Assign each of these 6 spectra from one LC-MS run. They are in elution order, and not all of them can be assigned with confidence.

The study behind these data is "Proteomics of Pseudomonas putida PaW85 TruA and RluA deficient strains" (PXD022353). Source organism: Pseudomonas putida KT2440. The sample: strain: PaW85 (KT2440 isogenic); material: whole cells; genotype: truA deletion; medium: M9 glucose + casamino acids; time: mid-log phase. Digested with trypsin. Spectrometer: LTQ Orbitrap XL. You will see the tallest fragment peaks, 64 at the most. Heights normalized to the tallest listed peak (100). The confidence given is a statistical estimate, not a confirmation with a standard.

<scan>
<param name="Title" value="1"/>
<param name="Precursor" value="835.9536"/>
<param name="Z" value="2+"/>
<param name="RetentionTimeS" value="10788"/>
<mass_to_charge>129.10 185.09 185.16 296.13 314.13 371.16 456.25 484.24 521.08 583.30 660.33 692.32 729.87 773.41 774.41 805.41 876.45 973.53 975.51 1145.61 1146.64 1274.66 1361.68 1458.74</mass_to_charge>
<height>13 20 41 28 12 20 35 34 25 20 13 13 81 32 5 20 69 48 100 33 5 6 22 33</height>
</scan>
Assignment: VLPSEGIVALDN[Ammonia-loss]GIYK
Confidence: fair, 70%
Assigned peaks:
- 129.10: y1-H2O
- 185.09: internal PS
- 185.16: a2
- 296.13: internal PSE-H2O
- 314.13: internal PSE
- 371.16: internal PSEG
- 484.24: internal PSEGI
- 583.30: b6
- 692.32: y6
- 729.87: y14^2
- 805.41: y7
- 876.45: y8
- 975.51: y9
- 1145.61: y11
- 1274.66: y12
- 1361.68: y13
- 1458.74: y14

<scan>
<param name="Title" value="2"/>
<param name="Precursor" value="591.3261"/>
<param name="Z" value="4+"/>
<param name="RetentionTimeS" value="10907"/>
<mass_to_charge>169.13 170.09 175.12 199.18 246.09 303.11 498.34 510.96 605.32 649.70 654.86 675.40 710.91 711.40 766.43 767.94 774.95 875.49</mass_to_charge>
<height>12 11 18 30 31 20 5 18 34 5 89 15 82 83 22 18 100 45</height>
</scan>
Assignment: NMGLPVSQLIVATNRNDILHR as its M+1 isotope
Confidence: good, 90%
Modifications: none; Protein: Threonine synthase (thrC, Q88MU7)
Assigned peaks:
- 175.12: y1
- 246.09: b2
- 303.11: b3
- 605.32: y10^2
- 654.86: y11^2
- 711.40: y12^2
- 767.94: y13^2
- 875.49: y15^2

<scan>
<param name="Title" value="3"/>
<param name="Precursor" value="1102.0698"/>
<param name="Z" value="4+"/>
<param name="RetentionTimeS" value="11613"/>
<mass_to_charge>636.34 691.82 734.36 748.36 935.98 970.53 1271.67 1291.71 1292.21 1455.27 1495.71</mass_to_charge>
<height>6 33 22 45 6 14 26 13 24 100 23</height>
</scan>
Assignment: NYAEHAKELDNPIPTEPLLFIKPGSC[Carbamidomethyl]VVPAEGGFKIPAER as its M+1 isotope
Confidence: tentative, 60%
Assigned peaks:
- 636.34: y12^2
- 691.82: b12^2
- 748.36: b13^2
- 935.98: y18^2
- 970.53: y27^3
- 1271.67: y12
- 1291.71: y24^2
- 1292.21: y24^2 isotope
- 1455.27: y27^2
- 1495.71: b13

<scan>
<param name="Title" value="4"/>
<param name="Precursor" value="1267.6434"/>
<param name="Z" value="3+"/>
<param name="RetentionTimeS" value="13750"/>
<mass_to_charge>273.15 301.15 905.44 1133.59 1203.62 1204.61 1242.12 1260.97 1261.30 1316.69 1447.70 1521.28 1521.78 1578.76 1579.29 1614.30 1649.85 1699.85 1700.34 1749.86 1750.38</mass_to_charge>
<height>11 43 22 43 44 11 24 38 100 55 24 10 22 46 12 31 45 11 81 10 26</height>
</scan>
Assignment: GSGVVTAADIQLDHDVEIVN[Deamidated]PDHVIANLASNGALNMK as its M+2 isotope
Confidence: tentative, 55%
Close rivals: GSGVVTAADIQ[Deamidated]LDHDVEIVNPDHVIANLASNGALNMK as its M+2 isotope, speculative, 30%; GSGVVTAADIQLDHDVEIVNPDHVIANLASNGALNMK as its M+3 isotope, speculative, 5%
A deamidated peptide is hard to tell from a heavier isotope of the unmodified one.
Protein: DNA-directed RNA polymerase subunit alpha (rpoA, Q88QL1)
Assigned peaks, assuming the first:
- 273.15: a4
- 301.15: b4
- 905.44: y9
- 1203.62: y12
- 1242.12: b24^2
- 1260.97: p-H2O^3
- 1261.30: p-NH3^3
- 1316.69: y13
- 1521.28: y28^2
- 1521.78: y28^2 isotope
- 1578.76: b16
- 1614.30: y30^2
- 1649.85: y31^2
- 1700.34: y32^2
- 1749.86: y33^2

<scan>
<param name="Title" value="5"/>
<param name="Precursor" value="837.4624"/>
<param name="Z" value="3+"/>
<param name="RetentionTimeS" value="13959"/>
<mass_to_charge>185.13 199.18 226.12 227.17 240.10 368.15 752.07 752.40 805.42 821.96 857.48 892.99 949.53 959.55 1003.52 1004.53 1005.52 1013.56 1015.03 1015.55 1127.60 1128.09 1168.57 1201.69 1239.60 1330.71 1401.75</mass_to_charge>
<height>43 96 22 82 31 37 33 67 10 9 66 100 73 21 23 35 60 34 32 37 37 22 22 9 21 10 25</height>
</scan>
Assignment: LLEQ[Deamidated]QLAAQLAELEALKNDSALK
Confidence: tentative, 45%
Close rivals: LLEQQLAAQLAELEALKNDSALK as its M+1 isotope, tentative, 40%; LLEQQ[Deamidated]LAAQLAELEALKNDSALK, speculative, 5%
A deamidated peptide is hard to tell from a heavier isotope of the unmodified one.
Protein: Transcriptional regulator (PP_0017, Q88RW2)
Assigned peaks, assuming the first:
- 185.13: internal LA
- 199.18: a2
- 227.17: b2
- 821.96: y15^2
- 857.48: y16^2
- 892.99: y17^2
- 949.53: y18^2
- 959.55: y9
- 1013.56: y19^2
- 1201.69: y11
- 1330.71: y12
- 1401.75: y13

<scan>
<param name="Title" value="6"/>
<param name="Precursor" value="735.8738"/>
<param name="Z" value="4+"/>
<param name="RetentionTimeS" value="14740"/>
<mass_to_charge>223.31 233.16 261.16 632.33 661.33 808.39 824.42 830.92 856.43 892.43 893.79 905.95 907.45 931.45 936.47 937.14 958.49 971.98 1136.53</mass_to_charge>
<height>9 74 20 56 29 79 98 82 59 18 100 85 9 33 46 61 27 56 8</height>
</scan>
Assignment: VLYDFVNNEAIPGTGIVAEQFWAGAEK as its M+2 isotope
Confidence: tentative, 55%
Assigned peaks:
- 661.33: y6
- 808.39: y7
- 830.92: y16^2
- 936.47: y8
- 1136.53: y10